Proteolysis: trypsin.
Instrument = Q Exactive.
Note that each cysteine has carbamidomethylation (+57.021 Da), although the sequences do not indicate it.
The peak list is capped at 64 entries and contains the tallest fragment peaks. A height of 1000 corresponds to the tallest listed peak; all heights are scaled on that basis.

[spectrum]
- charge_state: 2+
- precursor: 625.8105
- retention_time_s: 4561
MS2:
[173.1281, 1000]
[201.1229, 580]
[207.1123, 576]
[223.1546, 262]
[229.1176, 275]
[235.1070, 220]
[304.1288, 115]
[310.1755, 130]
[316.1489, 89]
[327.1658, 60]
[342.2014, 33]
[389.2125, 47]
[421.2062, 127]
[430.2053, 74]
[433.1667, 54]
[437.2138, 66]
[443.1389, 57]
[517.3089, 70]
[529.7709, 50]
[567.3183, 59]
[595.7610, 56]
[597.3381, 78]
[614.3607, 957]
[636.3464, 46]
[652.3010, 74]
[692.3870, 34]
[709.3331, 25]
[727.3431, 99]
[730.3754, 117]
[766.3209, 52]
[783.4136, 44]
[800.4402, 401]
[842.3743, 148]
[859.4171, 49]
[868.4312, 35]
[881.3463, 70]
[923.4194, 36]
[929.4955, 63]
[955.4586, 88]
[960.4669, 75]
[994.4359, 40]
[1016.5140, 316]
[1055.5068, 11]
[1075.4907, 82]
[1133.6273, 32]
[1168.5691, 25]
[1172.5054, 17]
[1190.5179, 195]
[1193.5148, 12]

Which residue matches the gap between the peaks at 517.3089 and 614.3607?
The gap is 97.0518, which matches proline (P), residue mass 97.0528.

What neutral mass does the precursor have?
The value is 1249.606 Da, the product of (m/z − 1.00728) and 2.

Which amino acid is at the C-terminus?
The residue is arginine (R).

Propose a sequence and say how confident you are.
SFSEWPTQIR - 99%

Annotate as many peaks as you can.
m/z 207.1123: a2
m/z 235.1070: b2
m/z 304.1288: b3-H2O
m/z 327.1658: internal PTQ
m/z 433.1667: b4-H2O
m/z 517.3089: y4
m/z 597.3381: y5-NH3
m/z 614.3607: y5
m/z 783.4136: y6-NH3
m/z 800.4402: y6
m/z 1016.5140: y8

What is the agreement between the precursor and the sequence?
Expected m/z 625.8118; deviation -2.1 ppm.

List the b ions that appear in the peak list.
b2.

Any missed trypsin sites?
No, none.

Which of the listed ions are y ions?
y4, y5, y6 and y8.